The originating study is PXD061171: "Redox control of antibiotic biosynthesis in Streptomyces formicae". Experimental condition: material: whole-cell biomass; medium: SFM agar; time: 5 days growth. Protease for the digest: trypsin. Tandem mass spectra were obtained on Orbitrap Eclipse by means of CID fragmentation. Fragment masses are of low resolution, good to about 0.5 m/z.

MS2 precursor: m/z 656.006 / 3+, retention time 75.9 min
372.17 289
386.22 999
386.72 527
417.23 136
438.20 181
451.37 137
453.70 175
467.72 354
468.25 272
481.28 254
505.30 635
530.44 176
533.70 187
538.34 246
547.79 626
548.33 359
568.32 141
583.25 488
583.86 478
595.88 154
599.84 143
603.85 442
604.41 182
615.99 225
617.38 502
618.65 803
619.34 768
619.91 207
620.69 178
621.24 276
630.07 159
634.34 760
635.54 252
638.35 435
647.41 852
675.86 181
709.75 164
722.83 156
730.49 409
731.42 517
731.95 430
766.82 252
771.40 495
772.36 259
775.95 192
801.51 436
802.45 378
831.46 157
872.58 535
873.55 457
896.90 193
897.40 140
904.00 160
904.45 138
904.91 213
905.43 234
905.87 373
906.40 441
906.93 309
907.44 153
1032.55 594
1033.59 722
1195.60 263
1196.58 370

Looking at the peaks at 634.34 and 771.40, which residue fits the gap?
The gap amounts to 137.06; the matching residue is histidine (H) at residue mass 137.06.

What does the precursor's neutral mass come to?
A neutral mass of 1964.996 Da follows from (m/z − 1.00728) × 3.

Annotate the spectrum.
417.23  y3 +LER
530.44  y4 +L
617.38  y5 +S
730.49  y6 +L
801.51  y7 +A
872.58  y8 +A
1032.55  y9 +C(cam)
1195.60  y10 +Y
731.42  y12 2+ +EH
505.30  b2 +(tmtpro)-AE
634.34  b3 +E
771.40  b4 +H
386.22  b4 2+
467.72  b5 2+ +Y
547.79  b6 2+ +C(cam)
583.25  b7 2+ +A
618.65  b8 2+ +A
635.54  b3 isotope
772.36  b4 isotope

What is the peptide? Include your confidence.
1. (tmtpro)-AEEHYC(cam)AALSLLER 0.99

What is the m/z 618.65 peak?
m/z 618.65 is b8 2+: the first 8 residues (AEEHYCAA), charge 2+.

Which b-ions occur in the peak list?
b2, b3, b4, b5, b6, b7 and b8.